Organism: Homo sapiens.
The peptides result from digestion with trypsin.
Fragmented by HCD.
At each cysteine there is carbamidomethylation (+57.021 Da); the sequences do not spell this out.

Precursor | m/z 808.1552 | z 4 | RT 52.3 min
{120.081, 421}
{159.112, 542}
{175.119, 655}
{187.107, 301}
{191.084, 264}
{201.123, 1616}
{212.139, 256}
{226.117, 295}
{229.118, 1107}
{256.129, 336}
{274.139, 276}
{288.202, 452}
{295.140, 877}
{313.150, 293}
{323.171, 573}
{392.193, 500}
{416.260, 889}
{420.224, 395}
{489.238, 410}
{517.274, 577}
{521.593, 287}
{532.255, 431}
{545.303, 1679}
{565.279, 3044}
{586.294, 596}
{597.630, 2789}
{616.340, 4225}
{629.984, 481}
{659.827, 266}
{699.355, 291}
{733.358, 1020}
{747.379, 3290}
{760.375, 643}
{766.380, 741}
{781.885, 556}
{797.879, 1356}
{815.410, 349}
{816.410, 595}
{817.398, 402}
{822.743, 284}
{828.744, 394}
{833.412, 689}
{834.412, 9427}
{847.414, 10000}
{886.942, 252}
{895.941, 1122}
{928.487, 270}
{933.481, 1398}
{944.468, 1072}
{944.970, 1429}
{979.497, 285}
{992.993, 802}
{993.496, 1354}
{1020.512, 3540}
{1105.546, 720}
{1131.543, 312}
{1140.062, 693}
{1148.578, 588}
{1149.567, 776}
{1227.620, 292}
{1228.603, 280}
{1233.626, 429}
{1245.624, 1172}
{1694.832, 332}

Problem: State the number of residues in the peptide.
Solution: 28 residues in total.

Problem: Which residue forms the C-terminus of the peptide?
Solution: That is arginine (R).

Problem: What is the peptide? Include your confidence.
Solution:
* DLFDM(ox)KPFEDALRVPPPPQSVSMAEQLR [99%]

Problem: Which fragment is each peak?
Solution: y1 at 175.119, y2 at 288.202, y3 at 416.260, y4 at 545.303, y5 at 616.340, y6 at 747.379, y7 at 834.412, y8 at 933.481, y9 at 1020.512, y10 at 1148.578, y11 at 1245.624, b2 at 229.118, b13(2+) at 797.879, b13(3+) at 532.255, b14(2+) at 847.414, b14(3+) at 565.279, b15(2+) at 895.941, b15(3+) at 597.630, b16(2+) at 944.468, b16(3+) at 629.984, b17(2+) at 992.993, b19(2+) at 1105.546, b20(3+) at 766.380, y7-H2O at 816.410, y10-NH3 at 1131.543, y11-H2O at 1227.620, y11-NH3 at 1228.603, y14-NH3(2+) at 760.375, b15-H2O(2+) at 886.942, b20-H2O(2+) at 1140.062, a2 at 201.123, SV-CO internal at 159.112, SV internal at 187.107, PQ internal at 226.117, SVS-H2O internal at 256.129, SVS internal at 274.139, PQS-H2O internal at 295.140, PQS internal at 313.150, PPQ internal at 323.171, PPPQ internal at 420.224, PPPPQ internal at 517.274, imm F at 120.081, b16(2+) iso1 at 944.970, b17(2+) iso1 at 993.496

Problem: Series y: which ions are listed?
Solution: y1, y2, y3, y4, y5, y6, y7, y8, y9, y10 and y11.

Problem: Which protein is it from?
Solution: SHC-transforming protein 1 (SHC1, P29353), residues 457 to 484.

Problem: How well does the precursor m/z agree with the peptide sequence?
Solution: Taking 808.1560 as the calculated m/z, the error equals -0.9 ppm.